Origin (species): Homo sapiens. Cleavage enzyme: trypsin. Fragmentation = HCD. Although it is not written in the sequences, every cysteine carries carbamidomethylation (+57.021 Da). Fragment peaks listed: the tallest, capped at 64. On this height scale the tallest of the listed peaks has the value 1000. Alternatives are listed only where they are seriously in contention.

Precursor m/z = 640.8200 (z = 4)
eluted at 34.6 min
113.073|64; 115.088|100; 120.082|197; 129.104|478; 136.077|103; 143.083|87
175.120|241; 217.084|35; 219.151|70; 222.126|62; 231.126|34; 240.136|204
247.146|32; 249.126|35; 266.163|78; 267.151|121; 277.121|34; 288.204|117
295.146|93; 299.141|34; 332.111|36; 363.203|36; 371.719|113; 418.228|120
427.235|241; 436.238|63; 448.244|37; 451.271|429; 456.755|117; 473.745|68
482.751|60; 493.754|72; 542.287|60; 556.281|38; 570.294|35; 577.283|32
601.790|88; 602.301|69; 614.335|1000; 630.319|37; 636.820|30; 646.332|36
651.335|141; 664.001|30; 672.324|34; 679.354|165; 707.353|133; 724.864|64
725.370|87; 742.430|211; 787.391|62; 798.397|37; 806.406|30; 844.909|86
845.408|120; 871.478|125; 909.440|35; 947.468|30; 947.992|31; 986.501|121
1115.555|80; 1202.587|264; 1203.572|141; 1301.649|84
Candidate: [Acetyl]-AAEEKHKEFFVSEDEKYYLR
Reliability: 99%
Mods: acetylation on the N-terminus | Formula: C117H170N28O37 | Mass error: +8.9 ppm | Intensity explained: 65% | Bonds covered: 13 of 19 | Protein match: tRNA wybutosine-synthesizing protein 5 (TYW5, A2RUC4) | Organism: Homo sapiens | Stretches of unproven order: A1-K5, H6-E8
Labelled peaks: 120.082 (imm. F) | 136.077 (imm. Y) | 175.120 (y1+) | 217.084 (int SE) | 219.151 (int FV-CO) | 247.146 (int FV) | 249.126 (int EF-CO) | 266.163 (int KH) | 267.151 (int FF-CO) | 277.121 (int EF) | 288.204 (y2+) | 295.146 (int FF) | 332.111 (int SED) | 363.203 (y5-NH3++) | 371.719 (y5++) | 427.235 (y6-H2O++) | 436.238 (y6++) | 451.271 (y3+) | 493.754 (y7++) | 601.790 (y9++) | 614.335 (y4+) | 630.319 (b10++) | 651.335 (y10++) | 664.001 (y15+++) | 724.864 (y11++) | 725.370 (y11++ M+1) | 742.430 (y5+) | 798.397 (y12++) | 845.408 (b14++) | 871.478 (y6+) | 947.468 (b8-H2O+) | 986.501 (y7+) | 1115.555 (y8+) | 1202.587 (y9+) | 1301.649 (y10+)